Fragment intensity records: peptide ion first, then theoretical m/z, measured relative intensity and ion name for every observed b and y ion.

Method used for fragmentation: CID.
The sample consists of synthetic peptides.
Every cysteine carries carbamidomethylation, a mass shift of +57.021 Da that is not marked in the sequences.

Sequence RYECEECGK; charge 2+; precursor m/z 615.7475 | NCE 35
204.13 | 11 <y2>
311.63 | 4 <y5(2+)>
320.17 | 6 <b2>
364.16 | 59 <y3>
369.65 | 7 <b5(2+)>
434.17 | 37 <b6(2+)>
449.21 | 31 <b3>
493.21 | 33 <y4>
537.70 | 31 <y8(2+)>
542.69 | 13 <b8(2+)>
609.24 | 31 <b4>
622.25 | 6 <y5>
738.29 | 57 <b5>
782.28 | 22 <y6>
867.33 | 100 <b6>
911.32 | 7 <y7>
1027.36 | 30 <b7>
1074.39 | 6 <y8>
1084.38 | 50 <b8>

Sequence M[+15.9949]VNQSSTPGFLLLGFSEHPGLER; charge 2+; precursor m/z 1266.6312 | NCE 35
571.32 | 50 <y5>
708.38 | 19 <y6>
807.94 | 3 <y14(2+)>
837.42 | 9 <y7>
861.38 | 6 <b8>
884.97 | 3 <y16(2+)>
924.45 | 22 <y8>
935.50 | 16 <y17(2+)>
979.01 | 12 <y18(2+)>
981.47 | 6 <b18(2+)>
1022.53 | 6 <y19(2+)>
1030.00 | 6 <b19(2+)>
1065.47 | 12 <b10>
1071.52 | 12 <y9>
1086.56 | 6 <y20(2+)>
1115.05 | 12 <b21(2+)>
1128.54 | 66 <y10>
1143.58 | 16 <y21(2+)>
1178.55 | 6 <b11>
1179.58 | 16 <b22(2+)>
1241.63 | 34 <y11>
1354.71 | 34 <y12>
1404.72 | 6 <b13>
1461.74 | 6 <b14>
1467.80 | 25 <y13>
1608.81 | 6 <b15>
1614.86 | 6 <y14>
1671.89 | 16 <y15>
1768.94 | 100 <y16>
1824.88 | 6 <b17>
1869.99 | 6 <y17>
1957.02 | 12 <y18>
1961.94 | 22 <b18>

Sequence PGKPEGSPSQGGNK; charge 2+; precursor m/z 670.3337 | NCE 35
283.18 | 20 <b3>
375.20 | 4 <y4>
380.23 | 1 <b4>
503.26 | 1 <y5>
509.27 | 7 <b5>
511.75 | 1 <b11(2+)>
529.25 | 7 <y11(2+)>
566.29 | 4 <b6>
590.29 | 2 <y6>
593.30 | 26 <y12(2+)>
621.81 | 7 <y13(2+)>
653.33 | 21 <b7>
687.34 | 16 <y7>
774.37 | 5 <y8>
831.40 | 16 <y9>
837.41 | 2 <b9>
960.44 | 4 <y10>
965.47 | 6 <b10>
1022.49 | 3 <b11>
1057.49 | 100 <y11>
1079.51 | 2 <b12>
1193.55 | 1 <b13>

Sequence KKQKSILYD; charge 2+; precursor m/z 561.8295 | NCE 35
257.20 | 5 <b2>
297.11 | 23 <y2>
357.24 | 3 <b6(2+)>
385.26 | 3 <b3>
410.19 | 9 <y3>
413.78 | 19 <b7(2+)>
433.73 | 3 <y7(2+)>
495.31 | 100 <b8(2+)>
497.78 | 28 <y8(2+)>
513.35 | 17 <b4>
523.28 | 9 <y4>
600.38 | 4 <b5>
610.31 | 4 <y5>
713.47 | 16 <b6>
738.40 | 9 <y6>
826.55 | 40 <b7>
866.46 | 9 <y7>
994.56 | 21 <y8>

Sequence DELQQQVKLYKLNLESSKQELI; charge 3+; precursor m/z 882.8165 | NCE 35
358.16 | 4 <b3>
467.25 | 2 <y8(2+)>
485.25 | 2 <b8(2+)>
486.22 | 3 <b4>
502.29 | 2 <y4>
580.81 | 1 <y10(2+)>
614.28 | 4 <b5>
630.38 | 3 <y5>
637.35 | 1 <y11(2+)>
687.37 | 1 <b11(2+)>
701.40 | 5 <y12(2+)>
717.41 | 6 <y6>
742.34 | 5 <b6>
743.92 | 12 <b12(2+)>
782.93 | 6 <y13(2+)>
800.94 | 10 <b13(2+)>
804.45 | 12 <y7>
839.47 | 100 <y14(2+)>
841.41 | 13 <b7>
857.48 | 10 <b14(2+)>
903.52 | 6 <y15(2+)>
922.00 | 7 <b15(2+)>
933.49 | 11 <y8>
953.06 | 4 <y16(2+)>
965.52 | 8 <b16(2+)>
969.50 | 3 <b8>
1009.03 | 14 <b17(2+)>
1017.09 | 6 <y17(2+)>
1046.57 | 6 <y9>
1073.08 | 19 <b18(2+)>
1081.11 | 7 <y18(2+)>
1082.58 | 9 <b9>
1137.11 | 19 <b19(2+)>
1145.14 | 9 <y19(2+)>
1160.62 | 10 <y10>
1201.69 | 27 <y20(2+)>
1245.65 | 15 <b10>
1258.17 | 12 <b21(2+)>
1273.70 | 6 <y11>
1373.74 | 3 <b11>

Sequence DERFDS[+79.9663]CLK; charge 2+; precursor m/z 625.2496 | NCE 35
260.20 | 3 <y2>
294.12 | 2 <y4(2+)>
332.14 | 2 <b5(2+)>
401.18 | 6 <b3>
420.23 | 13 <y3>
495.65 | 1 <b7(2+)>
503.21 | 21 <y7(2+)>
548.25 | 10 <b4>
552.20 | 2 <b8(2+)>
567.74 | 100 <y8(2+)>
587.23 | 23 <y4>
663.27 | 33 <b5>
702.25 | 2 <y5>
849.32 | 4 <y6>
990.30 | 1 <b7>
1005.42 | 12 <y7>
1103.39 | 13 <b8>

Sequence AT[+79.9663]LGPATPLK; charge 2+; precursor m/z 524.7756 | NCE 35
253.06 | 21 <b2>
260.20 | 1 <y2>
265.17 | 1 <y5(2+)>
313.70 | 3 <y6(2+)>
342.21 | 4 <y7(2+)>
357.25 | 82 <y3>
366.14 | 7 <b3>
398.75 | 19 <y8(2+)>
423.16 | 31 <b4>
458.30 | 46 <y4>
489.26 | 10 <y9(2+)>
591.25 | 2 <b6>
626.39 | 70 <y6>
683.41 | 100 <y7>
692.30 | 22 <b7>
796.49 | 40 <y8>
902.44 | 10 <b9>
977.51 | 1 <y9>

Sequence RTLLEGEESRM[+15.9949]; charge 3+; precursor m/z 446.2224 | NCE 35
129.58 | 2 <b2(2+)>
166.05 | 9 <y1>
186.12 | 2 <b3(2+)>
242.67 | 10 <b4(2+)>
258.16 | 3 <b2>
269.62 | 12 <y4(2+)>
307.19 | 25 <b5(2+)>
322.15 | 18 <y2>
334.14 | 11 <y5(2+)>
335.70 | 21 <b6(2+)>
362.65 | 86 <y6(2+)>
371.24 | 23 <b3>
400.22 | 65 <b7(2+)>
409.19 | 78 <y3>
427.17 | 24 <y7(2+)>
464.74 | 40 <b8(2+)>
483.71 | 2 <y8(2+)>
484.32 | 61 <b4>
508.26 | 12 <b9(2+)>
538.23 | 100 <y4>
540.26 | 8 <y9(2+)>
586.31 | 41 <b10(2+)>
590.78 | 1 <y10(2+)>
613.37 | 91 <b5>
667.27 | 10 <y5>
670.39 | 22 <b6>
724.29 | 19 <y6>
799.43 | 17 <b7>
853.34 | 2 <y7>

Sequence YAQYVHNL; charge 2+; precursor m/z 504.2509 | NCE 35
235.11 | 45 <b2>
246.14 | 6 <y2>
363.17 | 34 <b3>
381.68 | 1 <b6(2+)>
383.20 | 42 <y3>
387.20 | 46 <y6(2+)>
422.72 | 3 <y7(2+)>
438.70 | 16 <b7(2+)>
482.27 | 57 <y4>
526.23 | 15 <b4>
625.30 | 21 <b5>
645.34 | 100 <y5>
762.36 | 8 <b6>
773.39 | 88 <y6>
844.43 | 14 <y7>
876.40 | 4 <b7>

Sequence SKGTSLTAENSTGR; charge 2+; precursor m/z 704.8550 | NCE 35
216.13 | 7 <b2>
232.14 | 2 <y2>
273.16 | 2 <b3>
333.19 | 3 <y3>
374.20 | 5 <b4>
420.22 | 7 <y4>
438.23 | 1 <b9(2+)>
461.24 | 4 <b5>
534.26 | 24 <y5>
538.76 | 5 <b11(2+)>
574.32 | 18 <b6>
589.29 | 1 <b12(2+)>
661.34 | 16 <y13(2+)>
663.31 | 29 <y6>
675.37 | 13 <b7>
734.34 | 51 <y7>
746.40 | 7 <b8>
835.39 | 100 <y8>
875.45 | 10 <b9>
948.47 | 35 <y9>
989.49 | 4 <b10>
1035.51 | 42 <y10>
1076.52 | 2 <b11>
1136.55 | 16 <y11>
1177.57 | 3 <b12>
1193.58 | 84 <y12>
1234.59 | 2 <b13>